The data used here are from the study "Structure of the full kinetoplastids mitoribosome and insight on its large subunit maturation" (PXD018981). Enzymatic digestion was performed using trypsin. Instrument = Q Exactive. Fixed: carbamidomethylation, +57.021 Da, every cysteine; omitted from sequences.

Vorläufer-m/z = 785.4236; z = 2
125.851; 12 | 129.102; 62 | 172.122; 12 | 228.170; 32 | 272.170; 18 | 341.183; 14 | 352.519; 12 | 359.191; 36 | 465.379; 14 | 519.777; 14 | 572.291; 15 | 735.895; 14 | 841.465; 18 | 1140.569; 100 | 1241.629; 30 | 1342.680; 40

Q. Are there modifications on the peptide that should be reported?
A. Modifications to report: none.

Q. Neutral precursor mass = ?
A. It comes to 1568.833 Da, via (m/z − 1.00728) × 2.

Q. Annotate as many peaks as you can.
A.
ion	m/z
b2	228.170
y2	272.170
y4	572.291
y13^2	735.895
y7	841.465
y10	1140.569
y11	1241.629
y12	1342.680

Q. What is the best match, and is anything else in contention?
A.
  VKTTPSDVAVYHPR (near certain)